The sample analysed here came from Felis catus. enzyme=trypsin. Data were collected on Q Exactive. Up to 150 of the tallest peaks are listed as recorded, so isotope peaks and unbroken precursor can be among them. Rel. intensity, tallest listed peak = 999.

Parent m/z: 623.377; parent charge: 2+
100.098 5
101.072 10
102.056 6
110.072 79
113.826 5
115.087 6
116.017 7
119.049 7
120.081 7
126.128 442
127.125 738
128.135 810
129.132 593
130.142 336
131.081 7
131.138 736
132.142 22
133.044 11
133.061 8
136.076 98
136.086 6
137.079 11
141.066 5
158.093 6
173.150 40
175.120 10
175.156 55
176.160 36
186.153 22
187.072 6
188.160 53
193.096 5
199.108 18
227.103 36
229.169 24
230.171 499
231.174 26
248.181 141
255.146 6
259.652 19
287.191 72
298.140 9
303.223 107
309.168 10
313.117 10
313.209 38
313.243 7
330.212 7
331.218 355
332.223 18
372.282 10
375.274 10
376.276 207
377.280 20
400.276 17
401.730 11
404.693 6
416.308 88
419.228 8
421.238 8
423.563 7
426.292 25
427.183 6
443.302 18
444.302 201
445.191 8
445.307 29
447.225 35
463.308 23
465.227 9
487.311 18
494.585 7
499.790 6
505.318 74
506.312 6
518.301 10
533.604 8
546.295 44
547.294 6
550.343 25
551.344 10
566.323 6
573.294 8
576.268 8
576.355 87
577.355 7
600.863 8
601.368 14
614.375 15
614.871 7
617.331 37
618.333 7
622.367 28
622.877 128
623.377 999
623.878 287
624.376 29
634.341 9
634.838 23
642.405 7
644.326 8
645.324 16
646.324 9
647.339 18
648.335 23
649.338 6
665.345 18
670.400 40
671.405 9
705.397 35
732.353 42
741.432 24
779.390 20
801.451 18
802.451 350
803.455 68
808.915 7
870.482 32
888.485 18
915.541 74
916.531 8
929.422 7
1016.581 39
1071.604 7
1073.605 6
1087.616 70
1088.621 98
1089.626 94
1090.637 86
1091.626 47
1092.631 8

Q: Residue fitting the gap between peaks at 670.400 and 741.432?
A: The difference is 71.032, which corresponds to alanine (A), residue mass 71.037.

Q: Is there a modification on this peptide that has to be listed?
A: Yes, a TMT 6/10/11-plex tag on the N-terminus and a TMT 6/10/11-plex tag on K7.

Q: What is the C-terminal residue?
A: That is lysine (K).

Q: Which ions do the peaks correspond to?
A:
376.276: y1 +K[+229.1629]
505.318: y2 +E
576.355: y3 +A
705.397: y4 +E
802.451: y5 +P
401.730: y5^2+
915.541: y6 +L
331.218: b1 +[+229.1629]-T
444.302: b2 +L
670.400: b4 +PE
741.432: b5 +A
870.482: b6 +E
487.311: y2-H2O
426.292: b2-H2O
303.223: a1
416.308: a2
642.405: a4
614.375: prec-H2O^2+
623.377: prec^2+
199.108: int. PE-CO
227.103: int. PE
298.140: int. PEA
427.183: int. PEAE
102.056: E immonium
230.171: intact tag
126.128: reporter ion
127.125: reporter ion
128.135: reporter ion
129.132: reporter ion
130.142: reporter ion
131.138: reporter ion
132.142: reporter ion isotope
231.174: intact tag isotope
332.223: b1 isotope
377.280: y1 isotope
445.307: b2 isotope
577.355: y3 isotope
623.878: prec^2+ isotope
624.376: prec^2+ 2nd isotope
671.405: b4 isotope
803.455: y5 isotope

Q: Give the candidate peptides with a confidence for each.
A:
1) [+229.1629]-TLPEAEK[+229.1629]	very high

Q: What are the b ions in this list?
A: b1, b2, b4, b5 and b6.

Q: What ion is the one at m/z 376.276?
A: Peak at m/z 376.276, assigned y1: the last residue (K), charge 1+.